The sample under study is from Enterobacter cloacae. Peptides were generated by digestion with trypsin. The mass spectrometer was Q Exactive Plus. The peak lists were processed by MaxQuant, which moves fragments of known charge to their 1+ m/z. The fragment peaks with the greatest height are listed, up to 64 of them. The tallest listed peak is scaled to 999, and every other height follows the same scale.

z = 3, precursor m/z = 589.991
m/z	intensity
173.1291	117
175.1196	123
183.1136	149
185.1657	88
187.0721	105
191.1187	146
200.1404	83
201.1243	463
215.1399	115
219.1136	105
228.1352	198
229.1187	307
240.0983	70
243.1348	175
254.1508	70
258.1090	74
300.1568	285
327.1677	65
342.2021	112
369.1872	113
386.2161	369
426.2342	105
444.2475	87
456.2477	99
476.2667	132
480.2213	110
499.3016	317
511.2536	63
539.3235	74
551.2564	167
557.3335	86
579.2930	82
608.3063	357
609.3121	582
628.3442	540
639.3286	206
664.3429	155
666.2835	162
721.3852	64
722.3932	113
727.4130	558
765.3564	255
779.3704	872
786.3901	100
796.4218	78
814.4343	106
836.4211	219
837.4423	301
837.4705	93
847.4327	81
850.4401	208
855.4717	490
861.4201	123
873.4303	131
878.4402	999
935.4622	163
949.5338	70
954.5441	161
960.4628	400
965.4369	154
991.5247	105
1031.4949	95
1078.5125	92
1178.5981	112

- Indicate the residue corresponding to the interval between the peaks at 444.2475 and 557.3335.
  They sit 113.0860 apart, and that matches leucine or isoleucine (L/I) (residue mass 113.0841).

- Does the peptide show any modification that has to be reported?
  No, none to report.

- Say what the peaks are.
  y1 +R = 175.1196; y3 +PN = 386.2161; y4 +L = 499.3016; y5 +E = 628.3442; y6 +V = 727.4130; y7 +Q = 855.4717; y8 +V = 954.5441; b2 +VT = 201.1243; b5 +ATA = 444.2475; b6 +I = 557.3335; b8 +EQ = 814.4343; y3-NH3 = 369.1872; b2-H2O = 183.1136; b3-H2O = 254.1508; b5-H2O = 426.2342; b6-H2O = 539.3235; b8-H2O = 796.4218; a2 = 173.1291; internal VEL = 342.2021; internal VQVE = 456.2477

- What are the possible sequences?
  VTATAIEQVQVELPNR
Estimated confidence: 0.99

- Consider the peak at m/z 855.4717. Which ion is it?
  Ion: y7. m/z: 855.4717. Corresponds to the last 7 residues (QVELPNR), charge 1+.

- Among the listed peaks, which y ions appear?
  y1, y3, y4, y5, y6, y7 and y8.